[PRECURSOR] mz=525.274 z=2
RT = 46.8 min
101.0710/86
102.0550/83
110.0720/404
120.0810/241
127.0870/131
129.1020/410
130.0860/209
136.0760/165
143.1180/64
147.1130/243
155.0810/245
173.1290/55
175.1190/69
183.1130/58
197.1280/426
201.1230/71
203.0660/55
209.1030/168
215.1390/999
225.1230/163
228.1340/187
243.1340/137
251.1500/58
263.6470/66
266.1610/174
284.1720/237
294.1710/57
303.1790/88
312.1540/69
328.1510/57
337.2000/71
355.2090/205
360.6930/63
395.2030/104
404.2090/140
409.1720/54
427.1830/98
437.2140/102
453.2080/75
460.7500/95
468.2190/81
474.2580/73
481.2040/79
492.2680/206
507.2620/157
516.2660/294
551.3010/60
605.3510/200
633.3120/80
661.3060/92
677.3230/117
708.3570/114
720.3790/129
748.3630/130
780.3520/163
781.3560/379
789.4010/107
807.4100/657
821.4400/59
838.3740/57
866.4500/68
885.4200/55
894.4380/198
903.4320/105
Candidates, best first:
  ELSDLHAHK 99%
Modifications: none
Elemental formula: C45H72N14O15
Matched intensity: 66%
Bonds covered: 8 of 8
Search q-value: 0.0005
Protein: Hemoglobin subunit alpha (HBA, P01966)
Protein's organism: Bos taurus
Cleavage: one end was not made by the enzyme
Assigned peaks:
215.1390 → a_2
807.4100 → y_7
129.1020 → y_1-18
110.0720 → immonium H
516.2660 → p-18^2
147.1130 → y_1
284.1720 → y_2
130.0860 → y_1-17
492.2680 → y_4
355.2090 → y_3
605.3510 → y_5
266.1610 → y_2-18
209.1030 → HA internal
225.1230 → b_2-18
404.2090 → y_7^2
243.1340 → b_2
748.3630 → b_7-18
720.3790 → y_6
677.3230 → b_6-18
789.4010 → y_7-18
903.4320 → b_8
395.2030 → y_7-18^2
437.2140 → DLHA internal
427.1830 → b_4-18
460.7500 → y_8^2
303.1790 → y_5^2
102.0550 → a_1
453.2080 → SDLH internal
474.2580 → y_4-18
201.1230 → LS internal
337.2000 → y_3-18
312.1540 → b_3-18
360.6930 → y_6^2
251.1500 → LH internal
183.1130 → LS-18 internal
203.0660 → SD internal
173.1290 → LS-28 internal
885.4200 → b_8-18

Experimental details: Organisms in this study: Homo sapiens and Mycobacterium tuberculosis H37Rv. Sample details: material: exhaled breath condensate; extract: total protein, trypsin digest. The protease used was trypsin. Data were collected on Q Exactive HF-X.